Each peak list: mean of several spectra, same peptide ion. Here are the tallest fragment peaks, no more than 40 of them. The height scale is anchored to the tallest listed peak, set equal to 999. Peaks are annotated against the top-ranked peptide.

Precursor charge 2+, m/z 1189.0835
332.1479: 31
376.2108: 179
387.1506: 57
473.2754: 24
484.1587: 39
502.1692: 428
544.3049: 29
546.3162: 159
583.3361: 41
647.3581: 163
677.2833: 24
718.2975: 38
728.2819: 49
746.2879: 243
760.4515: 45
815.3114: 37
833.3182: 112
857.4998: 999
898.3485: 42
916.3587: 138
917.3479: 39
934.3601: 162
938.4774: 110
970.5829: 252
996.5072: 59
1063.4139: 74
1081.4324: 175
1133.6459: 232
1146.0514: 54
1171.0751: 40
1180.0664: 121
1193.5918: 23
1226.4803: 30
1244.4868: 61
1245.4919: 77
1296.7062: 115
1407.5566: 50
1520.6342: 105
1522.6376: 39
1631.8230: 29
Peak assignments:
y_4: 376.2108
y_6: 546.3162
y_7: 647.3581
y_8: 760.4515
y_9: 857.4998
y_10: 970.5829
y_11: 1133.6459
y_12: 1296.7062
y_15: 1631.8230
y_17²⁺: 938.4774
b_4: 387.1506
b_5: 502.1692
b_7: 746.2879
b_8: 833.3182
b_9: 934.3601
b_10: 1081.4324
b_11: 1244.4868
b_12: 1407.5566
b_13: 1520.6342
b_5-H2O: 484.1587
b_7-H2O: 728.2819
b_8-H2O: 815.3114
b_9-H2O: 916.3587
b_10-H2O: 1063.4139
b_11-H2O: 1226.4803
a_7: 718.2975
parent-H2O²⁺: 1180.0664
PLTGIT internal: 583.3361
b_9-H2O iso1: 917.3479
b_11 iso1: 1245.4919
Candidate sequences:
  SPSDDPFSTFYYLPLTGITAGK (99%)
Modifications: none; Formula: C111H161N23O35; Intensity explained: 92%; Residues whose order the peaks leave open: S1-D4, P6-F7, G17-I18, T19-K22

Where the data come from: Species: Zea mays. Fragmentation type: CID.